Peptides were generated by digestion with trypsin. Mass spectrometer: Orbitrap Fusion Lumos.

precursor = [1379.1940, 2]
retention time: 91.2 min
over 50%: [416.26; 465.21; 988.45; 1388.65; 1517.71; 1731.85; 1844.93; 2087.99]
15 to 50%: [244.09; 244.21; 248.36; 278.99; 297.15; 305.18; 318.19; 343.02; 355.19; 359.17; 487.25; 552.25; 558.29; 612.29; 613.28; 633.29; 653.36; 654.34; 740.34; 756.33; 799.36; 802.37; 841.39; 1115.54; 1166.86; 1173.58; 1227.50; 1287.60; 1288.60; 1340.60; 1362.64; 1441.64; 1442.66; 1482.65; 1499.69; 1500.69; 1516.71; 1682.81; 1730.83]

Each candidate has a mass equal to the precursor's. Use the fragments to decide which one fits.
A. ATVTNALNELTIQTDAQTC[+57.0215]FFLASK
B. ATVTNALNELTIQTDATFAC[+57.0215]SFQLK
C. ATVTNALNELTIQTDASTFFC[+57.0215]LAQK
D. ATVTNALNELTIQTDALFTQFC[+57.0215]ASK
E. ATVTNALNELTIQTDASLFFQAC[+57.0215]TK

Choice D, ATVTNALNELTIQTDALFTQFC[+57.0215]ASK.

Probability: 99%
Interpreted peaks: 305.18 (y(3)), 355.19 (b(4)-H2O), 465.21 (y(4)), 487.25 (b(5)), 558.29 (b(6)), 612.29 (y(5)), 653.36 (b(7)-H2O), 654.34 (b(7)-NH3), 740.34 (y(6)), 841.39 (y(7)), 988.45 (y(8)), 1287.60 (y(11)), 1288.60 (y(11) M+1), 1388.65 (y(12)), 1499.69 (y(13)-NH3), 1516.71 (y(13)), 1730.83 (y(15))